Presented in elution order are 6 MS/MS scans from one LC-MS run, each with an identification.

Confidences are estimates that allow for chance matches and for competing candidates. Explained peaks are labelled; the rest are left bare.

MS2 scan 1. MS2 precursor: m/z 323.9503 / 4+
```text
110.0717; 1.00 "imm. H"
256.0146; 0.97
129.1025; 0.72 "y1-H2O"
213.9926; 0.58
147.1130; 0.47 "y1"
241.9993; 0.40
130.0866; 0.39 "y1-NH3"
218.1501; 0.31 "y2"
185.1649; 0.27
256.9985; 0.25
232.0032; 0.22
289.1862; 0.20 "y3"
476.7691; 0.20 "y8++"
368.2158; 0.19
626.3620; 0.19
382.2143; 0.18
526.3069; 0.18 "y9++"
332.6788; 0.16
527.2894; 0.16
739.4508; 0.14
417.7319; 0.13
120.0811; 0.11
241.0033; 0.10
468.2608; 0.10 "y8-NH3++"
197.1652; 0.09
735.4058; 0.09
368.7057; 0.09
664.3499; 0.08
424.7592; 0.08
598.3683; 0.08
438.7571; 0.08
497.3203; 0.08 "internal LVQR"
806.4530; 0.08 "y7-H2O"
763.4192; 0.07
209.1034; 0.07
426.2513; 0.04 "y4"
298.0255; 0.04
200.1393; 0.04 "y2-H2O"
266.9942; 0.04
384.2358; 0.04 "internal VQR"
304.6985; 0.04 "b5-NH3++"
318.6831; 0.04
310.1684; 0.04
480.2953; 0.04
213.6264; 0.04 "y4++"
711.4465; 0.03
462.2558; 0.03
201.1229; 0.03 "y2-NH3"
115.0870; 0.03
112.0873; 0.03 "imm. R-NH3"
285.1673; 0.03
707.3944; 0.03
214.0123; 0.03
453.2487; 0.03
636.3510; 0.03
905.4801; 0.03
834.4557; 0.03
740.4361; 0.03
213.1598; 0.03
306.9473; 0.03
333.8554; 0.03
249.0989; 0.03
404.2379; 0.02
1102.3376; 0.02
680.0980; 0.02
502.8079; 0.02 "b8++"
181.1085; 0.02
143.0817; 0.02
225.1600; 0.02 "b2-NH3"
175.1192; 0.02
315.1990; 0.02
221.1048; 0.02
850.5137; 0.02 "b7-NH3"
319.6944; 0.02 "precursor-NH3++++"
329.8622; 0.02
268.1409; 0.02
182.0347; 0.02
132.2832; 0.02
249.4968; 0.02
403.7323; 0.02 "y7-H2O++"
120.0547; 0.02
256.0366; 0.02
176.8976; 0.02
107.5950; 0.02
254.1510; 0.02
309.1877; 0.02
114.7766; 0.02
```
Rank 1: KLVQRLEHAAK
Chance of being right: 0.99
Modified residues: none
Error: -0.3 ppm
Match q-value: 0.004

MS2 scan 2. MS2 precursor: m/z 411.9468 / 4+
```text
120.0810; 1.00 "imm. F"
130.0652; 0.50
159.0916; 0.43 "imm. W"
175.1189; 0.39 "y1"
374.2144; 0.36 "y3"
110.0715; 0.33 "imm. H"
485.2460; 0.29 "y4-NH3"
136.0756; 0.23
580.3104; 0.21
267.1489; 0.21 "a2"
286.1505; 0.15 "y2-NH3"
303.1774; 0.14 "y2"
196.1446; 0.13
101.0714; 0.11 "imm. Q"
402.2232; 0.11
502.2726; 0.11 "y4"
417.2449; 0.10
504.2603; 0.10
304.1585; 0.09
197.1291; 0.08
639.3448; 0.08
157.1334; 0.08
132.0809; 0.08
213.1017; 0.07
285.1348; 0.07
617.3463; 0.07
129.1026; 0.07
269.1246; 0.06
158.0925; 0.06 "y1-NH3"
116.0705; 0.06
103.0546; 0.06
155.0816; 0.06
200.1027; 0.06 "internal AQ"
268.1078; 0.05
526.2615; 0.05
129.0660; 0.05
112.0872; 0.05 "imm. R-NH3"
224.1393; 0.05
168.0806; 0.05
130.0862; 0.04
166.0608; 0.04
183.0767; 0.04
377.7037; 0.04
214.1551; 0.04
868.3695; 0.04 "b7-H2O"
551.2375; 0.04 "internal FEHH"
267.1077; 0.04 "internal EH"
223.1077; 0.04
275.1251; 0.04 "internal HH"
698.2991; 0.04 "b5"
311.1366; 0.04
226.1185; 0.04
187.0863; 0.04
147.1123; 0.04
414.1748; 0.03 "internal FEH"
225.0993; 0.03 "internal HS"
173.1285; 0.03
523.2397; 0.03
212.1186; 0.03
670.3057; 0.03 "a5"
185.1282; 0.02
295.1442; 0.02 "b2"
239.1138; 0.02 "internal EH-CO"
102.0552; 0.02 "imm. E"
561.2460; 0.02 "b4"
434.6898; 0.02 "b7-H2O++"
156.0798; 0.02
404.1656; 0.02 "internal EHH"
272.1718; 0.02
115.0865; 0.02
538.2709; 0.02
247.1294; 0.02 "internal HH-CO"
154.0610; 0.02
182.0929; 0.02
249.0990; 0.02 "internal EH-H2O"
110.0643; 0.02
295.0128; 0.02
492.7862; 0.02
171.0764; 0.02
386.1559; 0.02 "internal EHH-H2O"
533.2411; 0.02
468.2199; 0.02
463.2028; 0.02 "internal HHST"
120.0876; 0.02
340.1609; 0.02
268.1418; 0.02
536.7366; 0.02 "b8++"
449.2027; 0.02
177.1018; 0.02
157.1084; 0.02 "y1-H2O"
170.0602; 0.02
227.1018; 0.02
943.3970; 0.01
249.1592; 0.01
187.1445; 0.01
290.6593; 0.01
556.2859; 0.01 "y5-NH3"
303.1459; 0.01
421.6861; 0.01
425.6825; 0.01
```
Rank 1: FFEHHSTWAQAQR
Chance of being right: 0.99
Modified residues: none
Error: -0.7 ppm
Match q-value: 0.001
Protein match: C-type mannose receptor 2 (MRC2, Q9UBG0)
Residues: 839-851

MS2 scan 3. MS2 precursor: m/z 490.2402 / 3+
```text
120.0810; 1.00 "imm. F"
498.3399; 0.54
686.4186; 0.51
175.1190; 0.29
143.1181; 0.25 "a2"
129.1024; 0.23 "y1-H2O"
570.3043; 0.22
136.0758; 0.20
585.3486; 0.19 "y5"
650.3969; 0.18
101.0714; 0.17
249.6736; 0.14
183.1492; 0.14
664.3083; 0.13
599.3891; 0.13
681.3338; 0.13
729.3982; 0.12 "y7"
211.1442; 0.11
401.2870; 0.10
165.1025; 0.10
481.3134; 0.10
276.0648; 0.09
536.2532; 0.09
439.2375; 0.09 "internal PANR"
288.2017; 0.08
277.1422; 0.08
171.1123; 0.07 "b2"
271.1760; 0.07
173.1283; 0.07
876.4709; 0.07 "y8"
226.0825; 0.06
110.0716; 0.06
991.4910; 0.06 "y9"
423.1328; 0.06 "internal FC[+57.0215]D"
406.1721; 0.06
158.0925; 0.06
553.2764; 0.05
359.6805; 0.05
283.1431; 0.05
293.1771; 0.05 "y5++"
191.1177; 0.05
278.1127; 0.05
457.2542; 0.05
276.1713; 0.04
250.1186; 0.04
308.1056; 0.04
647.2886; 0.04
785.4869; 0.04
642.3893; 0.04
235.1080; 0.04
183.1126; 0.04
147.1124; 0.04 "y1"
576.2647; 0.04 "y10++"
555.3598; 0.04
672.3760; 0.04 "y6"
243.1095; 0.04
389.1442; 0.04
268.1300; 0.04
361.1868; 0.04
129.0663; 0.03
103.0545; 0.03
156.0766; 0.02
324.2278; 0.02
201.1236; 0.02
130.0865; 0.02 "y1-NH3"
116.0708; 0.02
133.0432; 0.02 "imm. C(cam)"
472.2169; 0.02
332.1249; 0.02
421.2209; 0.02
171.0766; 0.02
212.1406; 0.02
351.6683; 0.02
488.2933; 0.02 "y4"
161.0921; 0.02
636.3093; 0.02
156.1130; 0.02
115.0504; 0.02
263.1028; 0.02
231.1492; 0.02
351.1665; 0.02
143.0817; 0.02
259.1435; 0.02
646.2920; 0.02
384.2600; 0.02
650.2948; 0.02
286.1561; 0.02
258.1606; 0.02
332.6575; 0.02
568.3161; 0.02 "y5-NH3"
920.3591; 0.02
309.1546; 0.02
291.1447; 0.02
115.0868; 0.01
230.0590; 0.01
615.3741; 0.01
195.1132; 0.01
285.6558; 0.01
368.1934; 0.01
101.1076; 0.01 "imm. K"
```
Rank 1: GLFC[+57.0215]DFGSPANRK
Chance of being right: 0.99
Modified residues: carbamidomethylation on C4
Error: +4.0 ppm
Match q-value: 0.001
Protein match: CCN family member 2 (Ccn2, P29268)
Residues: 78-90
Likely co-fragmented peptide: KFYNQVSTPLLR, charge 3, m/z 489.28; its peaks: 175.1190 y1, 276.1713 b2, 288.2017 y2, 401.2870 y3, 498.3399 y4, 553.2764 b4, 599.3891 y5, 681.3338 b5, 686.4186 y6, 785.4869 y7

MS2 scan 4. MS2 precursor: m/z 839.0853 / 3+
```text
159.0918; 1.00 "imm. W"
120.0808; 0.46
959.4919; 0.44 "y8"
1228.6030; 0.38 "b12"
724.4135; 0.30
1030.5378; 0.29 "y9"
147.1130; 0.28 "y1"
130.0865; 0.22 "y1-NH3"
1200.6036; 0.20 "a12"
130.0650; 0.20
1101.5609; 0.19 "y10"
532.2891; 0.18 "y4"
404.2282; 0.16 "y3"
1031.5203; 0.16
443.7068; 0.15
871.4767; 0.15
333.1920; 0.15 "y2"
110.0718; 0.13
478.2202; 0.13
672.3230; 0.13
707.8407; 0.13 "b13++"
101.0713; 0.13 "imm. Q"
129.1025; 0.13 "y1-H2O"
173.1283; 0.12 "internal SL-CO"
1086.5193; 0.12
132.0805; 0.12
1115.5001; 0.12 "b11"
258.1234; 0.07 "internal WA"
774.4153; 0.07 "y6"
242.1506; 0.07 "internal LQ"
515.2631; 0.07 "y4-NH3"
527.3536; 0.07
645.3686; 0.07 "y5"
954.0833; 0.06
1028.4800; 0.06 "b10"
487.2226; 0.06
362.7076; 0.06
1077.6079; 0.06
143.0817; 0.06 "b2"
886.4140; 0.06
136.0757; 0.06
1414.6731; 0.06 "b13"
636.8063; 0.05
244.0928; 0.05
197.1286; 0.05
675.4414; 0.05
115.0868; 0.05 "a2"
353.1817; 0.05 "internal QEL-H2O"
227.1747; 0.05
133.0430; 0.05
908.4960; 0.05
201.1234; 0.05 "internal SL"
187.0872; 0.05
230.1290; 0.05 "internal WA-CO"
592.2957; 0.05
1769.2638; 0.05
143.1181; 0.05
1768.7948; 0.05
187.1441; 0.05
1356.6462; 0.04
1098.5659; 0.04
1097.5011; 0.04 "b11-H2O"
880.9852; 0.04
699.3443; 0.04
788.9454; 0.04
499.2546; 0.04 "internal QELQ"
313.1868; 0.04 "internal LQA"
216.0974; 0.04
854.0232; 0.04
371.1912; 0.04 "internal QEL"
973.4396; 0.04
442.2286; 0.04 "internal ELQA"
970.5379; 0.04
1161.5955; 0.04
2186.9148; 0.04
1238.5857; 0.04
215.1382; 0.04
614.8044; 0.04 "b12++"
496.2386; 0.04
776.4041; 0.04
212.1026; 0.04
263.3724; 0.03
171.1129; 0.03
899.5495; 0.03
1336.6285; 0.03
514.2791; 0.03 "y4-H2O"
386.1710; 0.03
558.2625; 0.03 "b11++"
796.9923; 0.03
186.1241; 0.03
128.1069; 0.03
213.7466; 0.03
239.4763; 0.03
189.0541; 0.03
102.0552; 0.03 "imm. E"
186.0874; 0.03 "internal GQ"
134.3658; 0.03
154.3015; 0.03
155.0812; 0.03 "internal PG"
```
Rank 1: AAPGDRTMLDSLWAAGQELQAWK
Chance of being right: 0.99
Modified residues: none
Error: +0.6 ppm
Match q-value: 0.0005
Protein match: Triokinase/FMN cyclase (TKFC, Q3LXA3)
Residues: 488-510

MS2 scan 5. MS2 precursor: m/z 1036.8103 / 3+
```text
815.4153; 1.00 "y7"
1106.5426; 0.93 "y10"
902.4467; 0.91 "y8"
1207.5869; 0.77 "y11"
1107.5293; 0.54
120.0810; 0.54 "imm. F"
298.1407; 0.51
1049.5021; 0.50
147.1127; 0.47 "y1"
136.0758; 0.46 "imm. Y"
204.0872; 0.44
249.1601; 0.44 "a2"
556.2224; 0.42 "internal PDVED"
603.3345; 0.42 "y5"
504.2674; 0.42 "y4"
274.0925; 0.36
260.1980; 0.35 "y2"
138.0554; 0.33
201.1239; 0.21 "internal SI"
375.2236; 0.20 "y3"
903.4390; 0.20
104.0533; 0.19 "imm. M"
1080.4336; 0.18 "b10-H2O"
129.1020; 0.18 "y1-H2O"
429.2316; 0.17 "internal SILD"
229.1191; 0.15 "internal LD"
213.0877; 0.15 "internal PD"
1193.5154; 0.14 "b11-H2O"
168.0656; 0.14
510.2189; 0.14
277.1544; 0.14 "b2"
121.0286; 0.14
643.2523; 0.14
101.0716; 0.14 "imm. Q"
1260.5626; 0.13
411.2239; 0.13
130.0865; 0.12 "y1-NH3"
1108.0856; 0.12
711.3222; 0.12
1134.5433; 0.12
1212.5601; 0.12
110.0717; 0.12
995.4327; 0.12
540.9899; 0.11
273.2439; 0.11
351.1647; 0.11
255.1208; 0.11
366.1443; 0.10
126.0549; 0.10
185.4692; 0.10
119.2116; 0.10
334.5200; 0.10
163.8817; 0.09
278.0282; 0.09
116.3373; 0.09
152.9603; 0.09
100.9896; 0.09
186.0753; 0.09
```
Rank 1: YLGDQDATM[+15.9949]SILDISMMTGFSPDVEDLK
Chance of being right: 0.85
Modified residues: oxidation on M9
Error: +2.1 ppm
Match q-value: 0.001
Protein match: Complement C3 (C3, Q2UVX4)
Residues: 1391-1418

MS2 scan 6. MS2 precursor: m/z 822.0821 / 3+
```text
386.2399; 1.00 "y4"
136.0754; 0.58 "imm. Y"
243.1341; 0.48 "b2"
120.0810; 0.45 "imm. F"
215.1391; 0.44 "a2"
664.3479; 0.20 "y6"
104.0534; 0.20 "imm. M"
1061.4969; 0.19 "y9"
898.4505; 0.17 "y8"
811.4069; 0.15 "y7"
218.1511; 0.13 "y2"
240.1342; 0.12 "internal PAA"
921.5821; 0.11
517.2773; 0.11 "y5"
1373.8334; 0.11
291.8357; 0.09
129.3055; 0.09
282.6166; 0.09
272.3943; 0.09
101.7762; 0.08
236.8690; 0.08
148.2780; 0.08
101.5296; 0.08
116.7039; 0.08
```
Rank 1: LEITMLSQGVSMLYSFFMPAAK
Chance of being right: 0.90
Modified residues: none
Error: -0.3 ppm
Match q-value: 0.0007

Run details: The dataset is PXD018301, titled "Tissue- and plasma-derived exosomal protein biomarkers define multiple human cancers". Species in the dataset: Homo sapiens and Mus musculus. Enzyme: trypsin. MS2 fragmentation method: HCD.